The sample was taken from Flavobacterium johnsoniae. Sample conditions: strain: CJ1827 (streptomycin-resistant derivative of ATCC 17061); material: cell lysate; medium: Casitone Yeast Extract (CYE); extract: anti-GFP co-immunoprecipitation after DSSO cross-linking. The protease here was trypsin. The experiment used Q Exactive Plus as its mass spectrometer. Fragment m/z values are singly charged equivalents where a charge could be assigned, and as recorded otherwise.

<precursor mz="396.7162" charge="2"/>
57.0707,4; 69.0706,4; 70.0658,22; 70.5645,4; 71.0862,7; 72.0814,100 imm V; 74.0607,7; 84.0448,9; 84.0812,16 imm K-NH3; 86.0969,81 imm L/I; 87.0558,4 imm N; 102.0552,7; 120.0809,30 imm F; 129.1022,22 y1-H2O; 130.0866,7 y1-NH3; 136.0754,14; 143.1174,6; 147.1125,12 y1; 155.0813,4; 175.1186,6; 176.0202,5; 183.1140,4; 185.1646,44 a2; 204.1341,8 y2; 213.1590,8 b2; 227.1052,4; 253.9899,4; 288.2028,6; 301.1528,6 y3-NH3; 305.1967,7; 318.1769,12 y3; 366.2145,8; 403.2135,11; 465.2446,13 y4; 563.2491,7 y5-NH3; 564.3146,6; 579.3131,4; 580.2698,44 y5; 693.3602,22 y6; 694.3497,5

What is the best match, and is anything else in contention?
VLDFNGK
Confidence in the match: almost certain, 99%

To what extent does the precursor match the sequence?
m/z (calc) = 396.7162; error = +0.1 ppm.